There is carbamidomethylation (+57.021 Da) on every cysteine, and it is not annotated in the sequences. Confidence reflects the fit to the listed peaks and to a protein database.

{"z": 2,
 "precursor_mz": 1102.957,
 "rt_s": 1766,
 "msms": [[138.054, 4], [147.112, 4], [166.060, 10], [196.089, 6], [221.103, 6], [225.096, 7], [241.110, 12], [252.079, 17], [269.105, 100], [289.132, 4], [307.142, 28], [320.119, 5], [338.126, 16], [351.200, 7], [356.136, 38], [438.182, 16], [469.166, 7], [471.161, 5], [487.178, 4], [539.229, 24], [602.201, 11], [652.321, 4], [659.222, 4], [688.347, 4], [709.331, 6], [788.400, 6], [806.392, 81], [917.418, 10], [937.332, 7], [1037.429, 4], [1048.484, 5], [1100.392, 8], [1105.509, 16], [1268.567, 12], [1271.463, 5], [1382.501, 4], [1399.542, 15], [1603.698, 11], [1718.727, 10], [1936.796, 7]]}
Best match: MHSMN[Deamidated]GFMYGNQPGLTMCK
Confidence: 99%
Backbone bonds with an ion: 16 of 18 | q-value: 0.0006 | Source protein: Ceruloplasmin (CP, P00450) | Residues: 620-638 | Species: Homo sapiens | Measured neutral mass: 2203.899 Da | Order taken from the database: F7-M8, G14-L15
Identified fragments:
  147.112 y1
  225.096 internal-HS
  241.110 a2
  269.105 b2
  289.132 y2-H2O
  307.142 y2
  338.126 b3-H2O
  356.136 b3
  438.182 y3
  469.166 b4-H2O
  471.161 internal-HSMN[Deamidated]
  487.178 b4
  539.229 y4
  602.201 b5
  659.222 b6
  709.331 y6
  806.392 y7
  917.418 y8-NH3
  937.332 b8
  1037.429 y18++
  1048.484 y9
  1100.392 b9
  1105.509 y10
  1268.567 y11
  1271.463 b11
  1382.501 b12-NH3
  1603.698 y14
  1718.727 y15
  1936.796 y17

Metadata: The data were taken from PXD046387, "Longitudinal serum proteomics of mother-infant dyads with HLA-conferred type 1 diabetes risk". The sample was sourced from Homo sapiens. Serum diluted in 8 M urea, reduced (DTT), alkylated (IAA), trypsin digested, SepPak desalted; 500 ng on EASY-nLC 1200 with 40 cm C18 column, Q Exactive HF, data-dependent top-15 HCD. Sample conditions: material: serum; clinical group: HLA-conferred type 1 diabetes risk; time: time of delivery. Proteins were proteolysed with trypsin. For these measurements the instrument was Q Exactive HF and fragmentation was done by HCD.